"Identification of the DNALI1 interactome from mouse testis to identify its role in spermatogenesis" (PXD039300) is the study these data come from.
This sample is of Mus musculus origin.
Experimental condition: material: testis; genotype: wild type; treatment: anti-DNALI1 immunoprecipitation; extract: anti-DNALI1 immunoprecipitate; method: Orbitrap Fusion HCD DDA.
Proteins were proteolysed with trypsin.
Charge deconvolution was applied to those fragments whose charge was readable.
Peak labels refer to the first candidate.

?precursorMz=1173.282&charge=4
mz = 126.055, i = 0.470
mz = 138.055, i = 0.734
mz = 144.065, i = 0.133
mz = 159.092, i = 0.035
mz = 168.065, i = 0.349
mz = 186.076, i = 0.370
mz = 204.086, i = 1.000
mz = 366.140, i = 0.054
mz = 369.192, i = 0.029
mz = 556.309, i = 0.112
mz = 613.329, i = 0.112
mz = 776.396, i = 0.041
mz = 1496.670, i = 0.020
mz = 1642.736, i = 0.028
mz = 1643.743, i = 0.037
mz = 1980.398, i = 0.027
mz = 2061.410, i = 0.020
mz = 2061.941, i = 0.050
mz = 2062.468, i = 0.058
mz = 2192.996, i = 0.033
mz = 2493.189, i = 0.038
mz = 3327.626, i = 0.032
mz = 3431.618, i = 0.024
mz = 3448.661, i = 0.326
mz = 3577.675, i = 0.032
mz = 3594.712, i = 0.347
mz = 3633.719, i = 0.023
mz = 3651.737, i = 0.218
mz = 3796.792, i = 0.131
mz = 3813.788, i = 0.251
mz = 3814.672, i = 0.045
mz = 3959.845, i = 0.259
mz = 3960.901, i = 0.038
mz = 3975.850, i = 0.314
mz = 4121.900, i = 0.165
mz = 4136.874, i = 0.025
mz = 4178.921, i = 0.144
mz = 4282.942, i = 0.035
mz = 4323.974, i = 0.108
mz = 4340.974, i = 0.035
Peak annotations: nothing assigned
Rank 1: no confident match
Neutral mass: 4689.099 Da